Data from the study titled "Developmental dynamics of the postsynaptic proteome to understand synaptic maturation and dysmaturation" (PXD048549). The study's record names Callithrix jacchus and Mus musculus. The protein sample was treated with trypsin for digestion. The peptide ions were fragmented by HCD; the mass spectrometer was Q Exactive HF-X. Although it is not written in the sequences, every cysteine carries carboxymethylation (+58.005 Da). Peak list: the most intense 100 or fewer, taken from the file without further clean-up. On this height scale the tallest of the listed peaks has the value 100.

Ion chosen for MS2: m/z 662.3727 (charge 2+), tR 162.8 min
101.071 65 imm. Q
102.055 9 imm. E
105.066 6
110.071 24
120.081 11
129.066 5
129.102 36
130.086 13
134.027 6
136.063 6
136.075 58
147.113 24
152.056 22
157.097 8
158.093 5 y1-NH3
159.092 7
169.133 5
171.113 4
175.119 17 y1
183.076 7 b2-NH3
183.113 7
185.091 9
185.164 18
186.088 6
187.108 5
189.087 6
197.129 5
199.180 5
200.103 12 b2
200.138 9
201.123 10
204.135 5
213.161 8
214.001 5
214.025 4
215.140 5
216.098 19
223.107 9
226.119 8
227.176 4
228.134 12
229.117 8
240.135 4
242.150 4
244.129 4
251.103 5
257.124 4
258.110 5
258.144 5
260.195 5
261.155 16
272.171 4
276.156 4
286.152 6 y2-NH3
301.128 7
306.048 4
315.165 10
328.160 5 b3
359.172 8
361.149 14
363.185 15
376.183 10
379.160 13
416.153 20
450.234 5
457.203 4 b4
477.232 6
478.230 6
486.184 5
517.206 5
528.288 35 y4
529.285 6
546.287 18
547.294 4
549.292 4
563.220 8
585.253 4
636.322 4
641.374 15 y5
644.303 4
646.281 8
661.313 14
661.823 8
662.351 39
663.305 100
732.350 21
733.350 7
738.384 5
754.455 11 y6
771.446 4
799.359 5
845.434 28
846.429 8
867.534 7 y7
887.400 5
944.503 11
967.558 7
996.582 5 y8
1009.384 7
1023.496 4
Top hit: AQQELLLPQQR (confidence 0.90)
Mods: none
Elemental formula: C57H98N18O18
Mass error: +0.1 ppm
Share of listed intensity explained: 18%
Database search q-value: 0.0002
Protein match: Protein transport protein sec16 (SEC16A, A0A8I3X4S3)
Location: 1087-1097
Taxon: Callithrix jacchus
Neutral mass: 1322.731 Da